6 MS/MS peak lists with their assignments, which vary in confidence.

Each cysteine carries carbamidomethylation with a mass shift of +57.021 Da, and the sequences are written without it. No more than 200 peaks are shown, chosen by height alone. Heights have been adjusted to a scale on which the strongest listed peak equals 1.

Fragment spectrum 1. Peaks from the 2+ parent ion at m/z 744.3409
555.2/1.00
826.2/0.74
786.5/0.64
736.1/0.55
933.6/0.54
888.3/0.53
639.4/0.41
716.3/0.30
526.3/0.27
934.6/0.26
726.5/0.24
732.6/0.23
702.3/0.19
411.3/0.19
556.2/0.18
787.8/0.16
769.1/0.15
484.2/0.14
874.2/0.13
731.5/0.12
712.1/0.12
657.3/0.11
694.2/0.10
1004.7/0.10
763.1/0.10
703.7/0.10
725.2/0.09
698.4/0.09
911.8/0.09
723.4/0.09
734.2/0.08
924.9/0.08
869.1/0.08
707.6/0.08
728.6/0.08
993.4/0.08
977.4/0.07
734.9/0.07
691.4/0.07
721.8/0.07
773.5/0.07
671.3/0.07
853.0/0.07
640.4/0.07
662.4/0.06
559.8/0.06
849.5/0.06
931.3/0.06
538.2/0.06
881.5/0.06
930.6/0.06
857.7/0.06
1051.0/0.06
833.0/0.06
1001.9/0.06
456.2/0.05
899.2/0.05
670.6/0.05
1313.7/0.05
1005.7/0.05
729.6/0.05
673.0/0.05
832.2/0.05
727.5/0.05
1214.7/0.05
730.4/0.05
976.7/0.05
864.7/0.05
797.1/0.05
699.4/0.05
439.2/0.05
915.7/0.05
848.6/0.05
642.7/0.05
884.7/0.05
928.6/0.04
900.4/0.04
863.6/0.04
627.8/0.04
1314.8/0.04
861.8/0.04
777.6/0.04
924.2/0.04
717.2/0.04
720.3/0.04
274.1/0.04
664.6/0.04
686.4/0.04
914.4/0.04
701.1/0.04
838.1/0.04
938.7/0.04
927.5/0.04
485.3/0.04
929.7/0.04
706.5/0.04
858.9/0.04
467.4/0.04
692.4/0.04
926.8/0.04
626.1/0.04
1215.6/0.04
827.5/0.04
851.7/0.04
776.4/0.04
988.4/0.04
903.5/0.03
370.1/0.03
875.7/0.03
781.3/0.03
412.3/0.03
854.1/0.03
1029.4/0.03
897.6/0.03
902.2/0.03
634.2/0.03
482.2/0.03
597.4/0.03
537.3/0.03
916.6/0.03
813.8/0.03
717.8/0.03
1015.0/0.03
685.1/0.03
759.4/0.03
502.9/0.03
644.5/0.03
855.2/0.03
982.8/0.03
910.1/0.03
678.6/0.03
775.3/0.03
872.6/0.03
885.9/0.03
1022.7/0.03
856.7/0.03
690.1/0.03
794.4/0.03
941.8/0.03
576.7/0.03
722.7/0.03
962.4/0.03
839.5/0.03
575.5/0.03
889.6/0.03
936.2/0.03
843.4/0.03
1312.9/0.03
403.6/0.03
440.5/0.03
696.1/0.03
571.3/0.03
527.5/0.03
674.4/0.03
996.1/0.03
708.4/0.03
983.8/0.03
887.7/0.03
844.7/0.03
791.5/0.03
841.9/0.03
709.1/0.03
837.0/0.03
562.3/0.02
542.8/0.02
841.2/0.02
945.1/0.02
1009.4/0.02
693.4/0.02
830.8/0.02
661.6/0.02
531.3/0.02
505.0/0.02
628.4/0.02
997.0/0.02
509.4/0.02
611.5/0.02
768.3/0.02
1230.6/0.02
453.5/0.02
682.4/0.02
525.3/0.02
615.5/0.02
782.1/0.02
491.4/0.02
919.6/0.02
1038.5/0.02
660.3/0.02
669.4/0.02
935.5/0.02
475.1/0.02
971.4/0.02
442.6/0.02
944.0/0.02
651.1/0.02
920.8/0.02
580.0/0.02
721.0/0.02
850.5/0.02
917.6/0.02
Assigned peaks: 411.3 (y3); 526.3 (y4); 639.4 (y5); 786.5 (y6); 933.6 (y7); 1004.7 (y8); 484.2 (b4); 555.2 (b5); 702.3 (b6); 537.3 (b5-H2O); 538.2 (b5-NH3); 456.2 (a4); 412.3 (y3 isotope); 485.3 (b4 isotope); 527.5 (y4 isotope); 556.2 (b5 isotope); 640.4 (y5 isotope); 934.6 (y7 isotope); 1005.7 (y8 isotope)
Assignment: (-nh3)-CPENAFFLDHVR
ID confidence: 0.99
Alternatives: n/a
Molecular formula: C67H94N18O19S | Matched intensity: 30% | Bond coverage: 6 of 11

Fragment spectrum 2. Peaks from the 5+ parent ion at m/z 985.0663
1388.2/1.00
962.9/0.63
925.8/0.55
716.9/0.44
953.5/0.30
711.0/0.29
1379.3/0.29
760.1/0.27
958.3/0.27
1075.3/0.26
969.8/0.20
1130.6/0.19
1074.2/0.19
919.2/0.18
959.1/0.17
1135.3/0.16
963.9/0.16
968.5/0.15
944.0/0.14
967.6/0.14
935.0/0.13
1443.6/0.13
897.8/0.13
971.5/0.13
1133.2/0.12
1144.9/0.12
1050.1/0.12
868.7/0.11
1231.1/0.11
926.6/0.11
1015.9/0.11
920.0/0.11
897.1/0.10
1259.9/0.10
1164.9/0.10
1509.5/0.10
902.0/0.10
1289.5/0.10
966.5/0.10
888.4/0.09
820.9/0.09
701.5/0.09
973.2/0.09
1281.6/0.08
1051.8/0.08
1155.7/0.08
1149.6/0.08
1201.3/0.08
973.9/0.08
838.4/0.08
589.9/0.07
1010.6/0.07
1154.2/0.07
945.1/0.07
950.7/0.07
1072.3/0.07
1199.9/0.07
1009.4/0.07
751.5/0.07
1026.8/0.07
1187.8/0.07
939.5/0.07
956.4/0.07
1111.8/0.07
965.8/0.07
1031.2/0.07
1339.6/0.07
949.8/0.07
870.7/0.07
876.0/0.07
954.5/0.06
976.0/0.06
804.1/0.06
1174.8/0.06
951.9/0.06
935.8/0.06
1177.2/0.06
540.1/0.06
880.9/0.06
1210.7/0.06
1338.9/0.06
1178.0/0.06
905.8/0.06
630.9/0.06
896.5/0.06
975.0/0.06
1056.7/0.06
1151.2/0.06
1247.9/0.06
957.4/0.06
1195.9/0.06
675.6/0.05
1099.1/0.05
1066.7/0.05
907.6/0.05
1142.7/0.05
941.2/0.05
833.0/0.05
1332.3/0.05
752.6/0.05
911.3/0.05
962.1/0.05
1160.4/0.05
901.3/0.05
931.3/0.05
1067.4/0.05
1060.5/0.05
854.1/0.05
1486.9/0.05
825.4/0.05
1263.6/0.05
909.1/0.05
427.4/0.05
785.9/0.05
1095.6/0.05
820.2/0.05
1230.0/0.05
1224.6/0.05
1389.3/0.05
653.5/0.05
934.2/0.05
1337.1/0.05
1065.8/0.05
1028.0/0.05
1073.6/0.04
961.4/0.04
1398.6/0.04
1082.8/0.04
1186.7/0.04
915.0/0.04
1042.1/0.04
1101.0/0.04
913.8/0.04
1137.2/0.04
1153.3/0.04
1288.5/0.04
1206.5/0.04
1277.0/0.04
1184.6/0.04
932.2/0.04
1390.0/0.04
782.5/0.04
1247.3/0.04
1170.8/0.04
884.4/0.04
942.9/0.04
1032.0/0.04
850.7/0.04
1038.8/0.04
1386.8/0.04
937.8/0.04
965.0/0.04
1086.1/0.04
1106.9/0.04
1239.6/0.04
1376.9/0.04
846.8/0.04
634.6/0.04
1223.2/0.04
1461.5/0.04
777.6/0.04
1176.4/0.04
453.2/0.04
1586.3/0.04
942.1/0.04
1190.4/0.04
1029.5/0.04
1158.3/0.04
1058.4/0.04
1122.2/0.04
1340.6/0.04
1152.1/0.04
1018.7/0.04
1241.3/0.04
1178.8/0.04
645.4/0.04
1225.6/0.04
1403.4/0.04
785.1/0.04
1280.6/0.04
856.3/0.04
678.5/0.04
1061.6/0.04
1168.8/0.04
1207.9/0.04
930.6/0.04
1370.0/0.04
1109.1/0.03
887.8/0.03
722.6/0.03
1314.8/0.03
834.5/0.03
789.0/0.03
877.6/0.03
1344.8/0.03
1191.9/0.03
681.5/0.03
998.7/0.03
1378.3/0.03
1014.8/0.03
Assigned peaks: no assignments
Assignment: not identified

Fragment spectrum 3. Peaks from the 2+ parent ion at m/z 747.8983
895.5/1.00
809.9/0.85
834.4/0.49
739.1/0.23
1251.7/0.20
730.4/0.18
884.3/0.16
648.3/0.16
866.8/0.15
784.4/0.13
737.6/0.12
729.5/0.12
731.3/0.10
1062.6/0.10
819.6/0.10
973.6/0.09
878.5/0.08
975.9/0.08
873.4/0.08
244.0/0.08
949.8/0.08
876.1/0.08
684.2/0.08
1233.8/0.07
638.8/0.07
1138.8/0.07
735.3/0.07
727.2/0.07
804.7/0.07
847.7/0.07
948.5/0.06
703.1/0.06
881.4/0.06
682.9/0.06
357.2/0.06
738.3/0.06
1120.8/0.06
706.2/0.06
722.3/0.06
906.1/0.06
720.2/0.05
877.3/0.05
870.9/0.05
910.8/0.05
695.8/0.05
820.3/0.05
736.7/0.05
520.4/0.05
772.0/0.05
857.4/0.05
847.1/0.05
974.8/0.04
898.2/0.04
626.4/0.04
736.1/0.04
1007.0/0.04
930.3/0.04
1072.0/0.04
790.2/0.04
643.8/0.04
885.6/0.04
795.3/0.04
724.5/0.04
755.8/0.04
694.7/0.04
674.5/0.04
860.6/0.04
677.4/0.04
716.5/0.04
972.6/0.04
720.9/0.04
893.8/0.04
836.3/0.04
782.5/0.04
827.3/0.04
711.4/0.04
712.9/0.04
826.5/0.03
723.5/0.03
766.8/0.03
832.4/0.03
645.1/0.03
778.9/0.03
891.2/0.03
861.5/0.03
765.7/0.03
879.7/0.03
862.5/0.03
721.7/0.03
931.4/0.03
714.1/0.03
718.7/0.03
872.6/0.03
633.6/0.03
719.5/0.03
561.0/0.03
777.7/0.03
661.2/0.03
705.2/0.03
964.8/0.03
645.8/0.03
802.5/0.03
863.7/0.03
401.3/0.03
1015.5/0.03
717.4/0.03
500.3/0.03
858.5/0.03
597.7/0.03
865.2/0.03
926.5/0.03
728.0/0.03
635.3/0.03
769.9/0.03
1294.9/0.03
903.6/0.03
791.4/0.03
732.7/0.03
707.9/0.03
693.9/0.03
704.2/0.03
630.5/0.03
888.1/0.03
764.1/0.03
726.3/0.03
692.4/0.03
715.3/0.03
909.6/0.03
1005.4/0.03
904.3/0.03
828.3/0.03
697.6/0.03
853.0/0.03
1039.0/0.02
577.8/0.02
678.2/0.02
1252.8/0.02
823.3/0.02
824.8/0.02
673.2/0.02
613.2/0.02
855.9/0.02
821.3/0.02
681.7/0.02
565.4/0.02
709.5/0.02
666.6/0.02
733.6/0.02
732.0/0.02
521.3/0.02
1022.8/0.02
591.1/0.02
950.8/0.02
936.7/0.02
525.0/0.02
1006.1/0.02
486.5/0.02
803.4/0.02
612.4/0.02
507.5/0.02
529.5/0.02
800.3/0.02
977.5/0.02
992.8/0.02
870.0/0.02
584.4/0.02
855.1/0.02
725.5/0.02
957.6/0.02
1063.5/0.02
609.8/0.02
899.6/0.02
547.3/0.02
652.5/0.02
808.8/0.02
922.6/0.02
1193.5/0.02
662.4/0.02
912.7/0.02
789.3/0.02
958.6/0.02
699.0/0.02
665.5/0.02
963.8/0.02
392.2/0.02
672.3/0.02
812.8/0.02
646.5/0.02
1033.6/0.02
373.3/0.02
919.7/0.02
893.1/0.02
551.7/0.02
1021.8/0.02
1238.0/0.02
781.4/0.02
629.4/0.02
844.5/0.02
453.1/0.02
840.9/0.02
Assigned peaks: no assignments
Assignment: unassigned

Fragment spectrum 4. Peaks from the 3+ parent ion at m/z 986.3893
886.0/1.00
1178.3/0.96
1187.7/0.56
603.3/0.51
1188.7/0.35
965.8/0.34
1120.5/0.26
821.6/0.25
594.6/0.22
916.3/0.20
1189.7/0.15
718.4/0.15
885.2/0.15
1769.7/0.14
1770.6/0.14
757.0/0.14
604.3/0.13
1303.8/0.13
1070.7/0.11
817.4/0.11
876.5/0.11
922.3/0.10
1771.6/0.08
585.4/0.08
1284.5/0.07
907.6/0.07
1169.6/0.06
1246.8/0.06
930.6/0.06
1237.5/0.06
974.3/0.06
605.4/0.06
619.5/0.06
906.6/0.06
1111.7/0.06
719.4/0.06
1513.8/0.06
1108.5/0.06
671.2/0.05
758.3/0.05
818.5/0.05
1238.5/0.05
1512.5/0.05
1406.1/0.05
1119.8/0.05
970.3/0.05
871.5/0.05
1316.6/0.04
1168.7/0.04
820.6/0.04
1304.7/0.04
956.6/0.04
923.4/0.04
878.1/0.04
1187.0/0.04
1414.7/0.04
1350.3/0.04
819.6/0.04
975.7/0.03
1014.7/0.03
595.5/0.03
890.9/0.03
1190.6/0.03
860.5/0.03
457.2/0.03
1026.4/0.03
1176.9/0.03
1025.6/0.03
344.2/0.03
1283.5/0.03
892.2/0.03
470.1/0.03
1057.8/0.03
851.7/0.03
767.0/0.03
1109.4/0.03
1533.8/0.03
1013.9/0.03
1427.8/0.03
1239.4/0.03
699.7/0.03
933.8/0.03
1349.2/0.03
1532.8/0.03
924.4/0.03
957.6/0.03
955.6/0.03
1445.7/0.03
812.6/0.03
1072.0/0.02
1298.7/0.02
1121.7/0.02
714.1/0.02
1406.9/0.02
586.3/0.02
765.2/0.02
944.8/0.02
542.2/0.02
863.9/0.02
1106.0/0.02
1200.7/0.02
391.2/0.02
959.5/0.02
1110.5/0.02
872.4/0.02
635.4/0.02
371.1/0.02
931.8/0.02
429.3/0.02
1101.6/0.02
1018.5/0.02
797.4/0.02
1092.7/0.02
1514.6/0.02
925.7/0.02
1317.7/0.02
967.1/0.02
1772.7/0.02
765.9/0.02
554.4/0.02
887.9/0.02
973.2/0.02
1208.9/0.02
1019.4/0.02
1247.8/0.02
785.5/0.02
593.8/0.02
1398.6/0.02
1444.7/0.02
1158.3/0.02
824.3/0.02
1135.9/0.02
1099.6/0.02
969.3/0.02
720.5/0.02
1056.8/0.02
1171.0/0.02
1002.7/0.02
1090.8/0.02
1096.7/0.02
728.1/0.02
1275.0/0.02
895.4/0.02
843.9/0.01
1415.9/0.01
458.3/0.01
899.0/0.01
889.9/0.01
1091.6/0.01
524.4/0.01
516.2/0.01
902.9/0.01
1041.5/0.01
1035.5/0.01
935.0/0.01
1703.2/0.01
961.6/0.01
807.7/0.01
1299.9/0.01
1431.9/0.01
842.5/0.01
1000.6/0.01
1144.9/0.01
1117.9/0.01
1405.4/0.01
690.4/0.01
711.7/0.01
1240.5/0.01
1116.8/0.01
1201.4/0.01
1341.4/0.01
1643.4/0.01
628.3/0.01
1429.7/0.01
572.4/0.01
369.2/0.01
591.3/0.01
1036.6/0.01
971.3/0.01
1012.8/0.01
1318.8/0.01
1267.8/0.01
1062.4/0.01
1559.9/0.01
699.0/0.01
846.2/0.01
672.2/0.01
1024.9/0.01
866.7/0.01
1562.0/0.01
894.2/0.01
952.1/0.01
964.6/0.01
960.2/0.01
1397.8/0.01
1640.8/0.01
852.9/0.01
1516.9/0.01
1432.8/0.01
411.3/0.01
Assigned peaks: 391.2 (y3); 603.3 (y5); 718.4 (y6); 817.4 (y7); 930.6 (y8); 1187.7 (y10); 594.6 (y10 2+); 1316.6 (y11); 860.5 (y14 2+); 542.2 (b4); 671.2 (b5); 922.3 (b8); 1108.5 (b9); 1237.5 (b10); 1512.5 (b12); 757.0 (b12 2+); 1769.7 (b14); 885.2 (b14 2+); 933.8 (b15 2+); 1013.9 (b16 2+); 1070.7 (b17 2+); 1283.5 (b21 2+); 1349.2 (b22 2+); 1169.6 (y10-H2O); 1298.7 (y11-H2O); 876.5 (b14-H2O 2+); 916.3 (y15-NH3 2+ or y15-H2O 2+); 604.3 (y5 isotope); 672.2 (b5 isotope); 719.4 (y6 isotope); 818.5 (y7 isotope); 923.4 (b8 isotope); 931.8 (y8 isotope); 1109.4 (b9 isotope); 1188.7 (y10 isotope); 1238.5 (b10 isotope); 1317.7 (y11 isotope); 1770.6 (b14 isotope)
Assignment: (-nh3)-CTCHEGGHWECDQEPCLVDPDMIK as its M+1 isotope
ID confidence: 0.99
Alternatives: n/a
Molecular formula: C121H178N34O43S5 | Matched intensity: 37% | Bond coverage: 15 of 23

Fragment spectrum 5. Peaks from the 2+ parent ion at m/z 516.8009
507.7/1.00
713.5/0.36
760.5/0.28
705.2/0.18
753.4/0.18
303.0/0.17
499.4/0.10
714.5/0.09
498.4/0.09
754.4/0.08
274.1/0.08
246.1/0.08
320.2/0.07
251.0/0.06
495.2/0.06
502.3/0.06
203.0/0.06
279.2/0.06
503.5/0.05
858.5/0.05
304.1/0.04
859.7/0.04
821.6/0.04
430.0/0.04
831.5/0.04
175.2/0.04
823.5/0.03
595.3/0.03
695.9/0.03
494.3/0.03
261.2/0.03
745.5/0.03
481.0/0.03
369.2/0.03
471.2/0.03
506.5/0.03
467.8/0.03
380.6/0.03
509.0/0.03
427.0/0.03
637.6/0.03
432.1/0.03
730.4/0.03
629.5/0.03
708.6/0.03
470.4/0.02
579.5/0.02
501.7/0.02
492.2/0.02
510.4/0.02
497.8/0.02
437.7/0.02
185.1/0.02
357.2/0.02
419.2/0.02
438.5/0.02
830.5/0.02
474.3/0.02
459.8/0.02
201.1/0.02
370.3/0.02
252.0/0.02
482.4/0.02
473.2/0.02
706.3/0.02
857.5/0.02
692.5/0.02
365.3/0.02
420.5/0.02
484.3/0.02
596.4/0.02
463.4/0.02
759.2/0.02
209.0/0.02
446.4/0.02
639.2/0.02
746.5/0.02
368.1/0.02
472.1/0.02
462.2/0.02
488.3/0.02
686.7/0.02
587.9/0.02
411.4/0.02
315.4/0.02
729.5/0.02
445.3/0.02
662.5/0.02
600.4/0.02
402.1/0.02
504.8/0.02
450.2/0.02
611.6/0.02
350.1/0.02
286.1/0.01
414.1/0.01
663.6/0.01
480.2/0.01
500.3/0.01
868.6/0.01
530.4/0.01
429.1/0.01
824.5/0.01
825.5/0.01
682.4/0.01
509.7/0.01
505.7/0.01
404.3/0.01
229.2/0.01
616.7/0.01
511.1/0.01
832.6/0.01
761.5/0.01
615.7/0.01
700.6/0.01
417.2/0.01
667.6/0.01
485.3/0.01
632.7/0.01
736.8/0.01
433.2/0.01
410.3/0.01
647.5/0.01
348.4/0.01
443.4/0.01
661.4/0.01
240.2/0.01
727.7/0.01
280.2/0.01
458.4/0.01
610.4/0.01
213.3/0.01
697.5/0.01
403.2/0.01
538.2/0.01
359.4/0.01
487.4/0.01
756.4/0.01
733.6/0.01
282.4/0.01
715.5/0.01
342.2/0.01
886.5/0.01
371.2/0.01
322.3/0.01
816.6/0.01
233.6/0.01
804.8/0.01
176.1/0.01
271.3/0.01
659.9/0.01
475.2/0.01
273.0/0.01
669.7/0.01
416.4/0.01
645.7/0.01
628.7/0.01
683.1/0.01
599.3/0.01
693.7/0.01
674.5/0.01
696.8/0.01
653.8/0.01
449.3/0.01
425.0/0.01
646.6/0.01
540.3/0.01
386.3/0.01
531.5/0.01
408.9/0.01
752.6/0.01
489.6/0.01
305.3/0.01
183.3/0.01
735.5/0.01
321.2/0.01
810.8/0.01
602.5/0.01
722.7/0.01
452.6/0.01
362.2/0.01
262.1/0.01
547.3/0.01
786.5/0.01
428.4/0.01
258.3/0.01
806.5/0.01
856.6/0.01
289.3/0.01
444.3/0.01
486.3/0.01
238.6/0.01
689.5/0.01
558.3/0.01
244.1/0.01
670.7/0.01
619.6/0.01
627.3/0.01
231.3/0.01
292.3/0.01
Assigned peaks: 175.2 (y1); 274.1 (y2); 579.5 (y5); 185.1 (b2); 858.5 (b8); 831.5 (y7-NH3); 507.7 (prec-H2O 2+); 832.6 (y7-NH3 isotope)
Assignment: (ac)-AALRYAAVR
ID confidence: 0.65
Alternatives: n/a

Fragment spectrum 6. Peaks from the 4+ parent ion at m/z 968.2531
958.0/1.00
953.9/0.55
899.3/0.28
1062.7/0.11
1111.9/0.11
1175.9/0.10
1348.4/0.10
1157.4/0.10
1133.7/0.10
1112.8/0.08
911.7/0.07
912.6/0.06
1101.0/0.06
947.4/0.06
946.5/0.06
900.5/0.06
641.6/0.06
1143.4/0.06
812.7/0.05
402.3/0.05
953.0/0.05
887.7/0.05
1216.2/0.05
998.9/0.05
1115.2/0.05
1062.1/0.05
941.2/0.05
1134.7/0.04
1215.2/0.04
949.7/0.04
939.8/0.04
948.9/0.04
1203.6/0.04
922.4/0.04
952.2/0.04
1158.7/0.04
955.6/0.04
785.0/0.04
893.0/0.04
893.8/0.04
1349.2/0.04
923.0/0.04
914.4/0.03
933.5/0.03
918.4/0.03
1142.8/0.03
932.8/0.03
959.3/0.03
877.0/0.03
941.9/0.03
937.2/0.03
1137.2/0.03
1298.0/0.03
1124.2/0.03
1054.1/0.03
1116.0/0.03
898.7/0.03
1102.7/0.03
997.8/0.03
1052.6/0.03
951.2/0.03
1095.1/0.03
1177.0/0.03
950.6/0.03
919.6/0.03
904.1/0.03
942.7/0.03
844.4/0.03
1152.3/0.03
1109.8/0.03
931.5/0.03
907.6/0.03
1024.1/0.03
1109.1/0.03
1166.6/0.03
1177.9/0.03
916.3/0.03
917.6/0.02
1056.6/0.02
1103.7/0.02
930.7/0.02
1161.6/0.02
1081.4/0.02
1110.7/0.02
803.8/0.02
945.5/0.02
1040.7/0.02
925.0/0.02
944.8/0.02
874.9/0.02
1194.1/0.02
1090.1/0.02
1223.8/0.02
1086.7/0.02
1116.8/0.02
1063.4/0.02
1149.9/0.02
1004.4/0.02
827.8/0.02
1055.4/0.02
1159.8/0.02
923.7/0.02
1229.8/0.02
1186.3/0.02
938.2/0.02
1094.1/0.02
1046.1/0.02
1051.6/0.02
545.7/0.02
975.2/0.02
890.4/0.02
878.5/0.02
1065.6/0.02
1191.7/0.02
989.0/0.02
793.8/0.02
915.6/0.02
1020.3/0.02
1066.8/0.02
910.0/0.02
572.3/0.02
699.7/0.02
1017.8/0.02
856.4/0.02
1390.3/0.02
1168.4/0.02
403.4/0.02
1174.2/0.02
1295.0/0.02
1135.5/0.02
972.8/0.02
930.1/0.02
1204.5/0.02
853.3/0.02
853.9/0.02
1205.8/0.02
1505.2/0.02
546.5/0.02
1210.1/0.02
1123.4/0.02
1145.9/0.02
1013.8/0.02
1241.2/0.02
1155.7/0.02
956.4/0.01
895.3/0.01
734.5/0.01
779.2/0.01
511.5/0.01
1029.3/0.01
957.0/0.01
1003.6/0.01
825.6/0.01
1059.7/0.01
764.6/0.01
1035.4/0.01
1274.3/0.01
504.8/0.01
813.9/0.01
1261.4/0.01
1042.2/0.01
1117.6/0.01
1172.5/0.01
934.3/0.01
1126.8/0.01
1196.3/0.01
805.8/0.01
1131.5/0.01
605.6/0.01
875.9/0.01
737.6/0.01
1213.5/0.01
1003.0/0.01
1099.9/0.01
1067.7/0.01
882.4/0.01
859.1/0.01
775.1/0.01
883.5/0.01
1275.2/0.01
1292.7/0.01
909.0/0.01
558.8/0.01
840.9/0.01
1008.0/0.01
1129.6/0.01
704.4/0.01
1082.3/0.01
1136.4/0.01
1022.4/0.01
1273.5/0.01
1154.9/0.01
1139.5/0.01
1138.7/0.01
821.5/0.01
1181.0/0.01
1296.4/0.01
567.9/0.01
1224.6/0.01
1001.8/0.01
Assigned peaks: no assignments
Assignment: no confident match

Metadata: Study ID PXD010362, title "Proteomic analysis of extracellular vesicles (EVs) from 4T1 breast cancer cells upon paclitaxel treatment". The sample comes from Mus musculus. Run on LTQ Orbitrap Elite. Fragments were measured at unit resolution, so match them within 0.5 m/z.